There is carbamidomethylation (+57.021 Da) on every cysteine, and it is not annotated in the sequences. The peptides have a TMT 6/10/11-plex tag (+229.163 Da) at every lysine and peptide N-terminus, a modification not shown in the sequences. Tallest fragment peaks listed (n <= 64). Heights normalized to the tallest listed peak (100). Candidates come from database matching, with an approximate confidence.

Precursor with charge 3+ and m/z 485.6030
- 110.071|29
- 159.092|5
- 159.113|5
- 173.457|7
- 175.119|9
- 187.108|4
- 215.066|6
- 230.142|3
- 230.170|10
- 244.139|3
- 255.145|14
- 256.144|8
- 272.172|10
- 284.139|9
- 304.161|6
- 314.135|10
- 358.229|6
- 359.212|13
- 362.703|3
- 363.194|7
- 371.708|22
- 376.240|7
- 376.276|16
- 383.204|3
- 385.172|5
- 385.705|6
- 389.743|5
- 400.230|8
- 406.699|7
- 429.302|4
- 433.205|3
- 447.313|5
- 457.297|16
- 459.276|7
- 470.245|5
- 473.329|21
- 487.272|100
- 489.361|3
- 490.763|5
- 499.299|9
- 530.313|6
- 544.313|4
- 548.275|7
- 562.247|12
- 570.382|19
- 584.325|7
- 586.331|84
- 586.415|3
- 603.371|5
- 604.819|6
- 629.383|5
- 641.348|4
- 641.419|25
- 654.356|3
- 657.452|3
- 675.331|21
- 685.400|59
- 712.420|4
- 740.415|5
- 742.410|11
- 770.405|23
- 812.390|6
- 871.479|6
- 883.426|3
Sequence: EQPWVSVQPR (0.99)
PTMs: only the fixed ones
Elemental formula: C63[13C]4H104N17[15N]O18
Error: -0.6 ppm
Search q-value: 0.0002
Protein: Cytoplasmic dynein 1 heavy chain 1 (DYNC1H1, Q14204)
Organism: Homo sapiens
Peak identities: 159.092 [W immonium], 159.113 [internal VS-CO], 175.119 [y1+], 187.108 [internal VS], 230.170 [cleaved tag], 255.145 [y2-NH3+], 256.144 [internal PW-CO], 272.172 [y2+], 284.139 [internal PW], 359.212 [b1+], 383.204 [y3-NH3+], 400.230 [y3+], 459.276 [a2+], 470.245 [b2-NH3+], 487.272 [b2+], 499.299 [y4+], 584.325 [b3+], 586.331 [y5+], 685.400 [y6+], 742.410 [a4+], 770.405 [b4+], 871.479 [y7+]

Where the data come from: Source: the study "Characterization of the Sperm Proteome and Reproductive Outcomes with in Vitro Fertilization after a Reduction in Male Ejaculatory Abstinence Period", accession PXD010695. The sample comes from Homo sapiens. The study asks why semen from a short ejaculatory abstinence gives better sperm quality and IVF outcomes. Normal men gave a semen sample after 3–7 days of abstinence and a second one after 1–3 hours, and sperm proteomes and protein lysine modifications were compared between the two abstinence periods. Conditions of this sample: material: sperm from semen; clinical group: normal. Cleaved with trypsin. Instrument = Orbitrap Fusion; fragmentation = HCD.